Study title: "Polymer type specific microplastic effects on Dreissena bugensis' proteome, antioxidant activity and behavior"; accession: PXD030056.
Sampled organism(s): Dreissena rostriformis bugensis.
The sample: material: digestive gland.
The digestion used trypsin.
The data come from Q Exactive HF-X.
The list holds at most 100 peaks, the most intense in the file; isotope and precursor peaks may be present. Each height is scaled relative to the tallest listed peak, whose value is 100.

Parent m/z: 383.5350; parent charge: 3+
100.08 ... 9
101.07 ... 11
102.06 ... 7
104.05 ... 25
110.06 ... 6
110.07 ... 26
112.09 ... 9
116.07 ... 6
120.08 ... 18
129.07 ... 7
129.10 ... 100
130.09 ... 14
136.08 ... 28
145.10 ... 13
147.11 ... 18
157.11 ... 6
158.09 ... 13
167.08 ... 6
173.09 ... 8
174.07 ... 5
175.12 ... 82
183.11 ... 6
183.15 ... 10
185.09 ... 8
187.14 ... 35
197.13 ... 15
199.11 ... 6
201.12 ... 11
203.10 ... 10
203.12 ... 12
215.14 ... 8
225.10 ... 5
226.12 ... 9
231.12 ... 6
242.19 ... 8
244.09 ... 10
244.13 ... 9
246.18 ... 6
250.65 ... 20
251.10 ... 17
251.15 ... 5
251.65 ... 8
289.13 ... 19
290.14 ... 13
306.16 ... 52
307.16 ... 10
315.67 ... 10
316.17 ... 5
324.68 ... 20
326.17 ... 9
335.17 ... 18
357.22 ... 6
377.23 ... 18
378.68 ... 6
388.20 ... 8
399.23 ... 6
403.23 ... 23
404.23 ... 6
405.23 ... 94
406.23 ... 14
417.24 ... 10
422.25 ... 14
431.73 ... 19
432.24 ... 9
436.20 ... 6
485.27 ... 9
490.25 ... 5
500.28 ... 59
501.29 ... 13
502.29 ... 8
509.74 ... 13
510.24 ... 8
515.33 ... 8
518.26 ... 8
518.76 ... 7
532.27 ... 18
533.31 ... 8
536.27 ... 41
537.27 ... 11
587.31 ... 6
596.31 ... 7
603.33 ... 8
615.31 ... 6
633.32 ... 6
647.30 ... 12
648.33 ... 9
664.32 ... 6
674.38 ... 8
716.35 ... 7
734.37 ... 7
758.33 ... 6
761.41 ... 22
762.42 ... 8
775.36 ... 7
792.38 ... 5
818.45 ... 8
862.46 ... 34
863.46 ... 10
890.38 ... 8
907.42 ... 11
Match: LKDQQMVMR
Est. probability: 0.99
Modifications: none | Elemental formula: C47H85N15O14S2 | Calculated mass: 1147.5842 Da | Precursor error: -0.9 ppm | Intensity explained: 36% | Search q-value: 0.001 | Observed mass: 1147.583 Da | Specificity: one end was not made by the enzyme | Order not fixed by the main ion series: none
Peak annotations:
101.07: imm(Q)
104.05: imm(M)
112.09: imm(R-17)
157.11: y1-18
158.09: y1-17
175.12: y1
203.12: y3^2+
242.19: b2
289.13: y2-17
306.16: y2
307.16: y2 M+1
357.22: b3
388.20: y3-17
405.23: y3
406.23: y3 M+1
485.27: b4
509.74: y8-17^2+
510.24: y8-17^2+ M+1
518.26: y8^2+
518.76: y8^2+ M+1
536.27: y4
537.27: y4 M+1
596.31: b5-17
647.30: y5-17
664.32: y5
775.36: y6-17
792.38: y6
890.38: y7-17
907.42: y7